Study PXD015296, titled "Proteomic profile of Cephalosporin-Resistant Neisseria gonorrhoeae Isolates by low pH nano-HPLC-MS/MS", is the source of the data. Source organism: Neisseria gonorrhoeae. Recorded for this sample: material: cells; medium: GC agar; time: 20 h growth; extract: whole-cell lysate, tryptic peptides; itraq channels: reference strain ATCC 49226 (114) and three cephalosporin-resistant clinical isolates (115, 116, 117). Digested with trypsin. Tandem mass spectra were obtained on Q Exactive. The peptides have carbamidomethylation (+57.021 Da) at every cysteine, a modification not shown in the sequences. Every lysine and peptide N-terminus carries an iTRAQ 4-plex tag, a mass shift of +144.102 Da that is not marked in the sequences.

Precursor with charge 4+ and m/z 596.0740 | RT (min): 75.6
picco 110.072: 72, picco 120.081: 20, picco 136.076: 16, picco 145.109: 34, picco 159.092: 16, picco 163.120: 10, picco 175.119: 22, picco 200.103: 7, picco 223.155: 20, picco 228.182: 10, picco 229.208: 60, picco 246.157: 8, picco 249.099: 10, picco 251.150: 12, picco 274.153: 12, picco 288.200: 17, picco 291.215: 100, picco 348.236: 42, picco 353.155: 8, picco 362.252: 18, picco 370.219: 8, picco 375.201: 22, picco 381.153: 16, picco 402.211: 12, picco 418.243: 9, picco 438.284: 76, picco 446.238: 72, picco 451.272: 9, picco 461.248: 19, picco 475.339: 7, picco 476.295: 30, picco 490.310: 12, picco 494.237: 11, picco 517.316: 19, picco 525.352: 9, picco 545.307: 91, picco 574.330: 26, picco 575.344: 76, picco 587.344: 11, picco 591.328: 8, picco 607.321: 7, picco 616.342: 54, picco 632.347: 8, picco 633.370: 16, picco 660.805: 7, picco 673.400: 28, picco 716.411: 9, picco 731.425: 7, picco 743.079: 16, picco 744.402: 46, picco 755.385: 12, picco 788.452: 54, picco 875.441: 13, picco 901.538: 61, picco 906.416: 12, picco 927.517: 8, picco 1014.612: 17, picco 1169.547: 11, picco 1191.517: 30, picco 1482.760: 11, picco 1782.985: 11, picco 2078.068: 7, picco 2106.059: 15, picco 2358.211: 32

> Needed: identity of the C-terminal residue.
K (lysine).

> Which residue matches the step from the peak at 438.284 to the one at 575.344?
The gap equals 137.060 and corresponds to histidine (H), which has a residue mass of 137.059.

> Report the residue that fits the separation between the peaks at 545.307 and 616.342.
The residue matching the gap of 71.035 is alanine (A), residue mass 71.037.

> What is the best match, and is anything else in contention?
1) ETAVAQMLNQHIIGGVHFK: 0.90

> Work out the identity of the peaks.
110.072,H immonium
120.081,F immonium
145.109,tag ion
200.103,AQ internal
223.155,HI-CO internal
246.157,a_1+
251.150,HI internal
274.153,b_1+
291.215,y_1+
375.201,b_2+
418.243,a_3+
438.284,y_2+
446.238,b_3+
451.272,y_7++
545.307,b_4+
575.344,y_3+
616.342,b_5+
716.411,a_6+
731.425,y_5+
744.402,b_6+
788.452,y_6+
875.441,b_7+
901.538,y_7+
1014.612,y_8+

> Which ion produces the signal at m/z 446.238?
At m/z 446.238: b_3+, corresponding to the first 3 residues (ETA), charge 1+.

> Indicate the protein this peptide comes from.
Folate-binding protein (E8M63_09975, A0AAQ1E000), residues 176 to 194; number of other genes with the same peptide: 1.

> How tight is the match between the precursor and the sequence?
The error is -10.9 ppm, given a calculated m/z of 596.0805.

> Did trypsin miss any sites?
None present.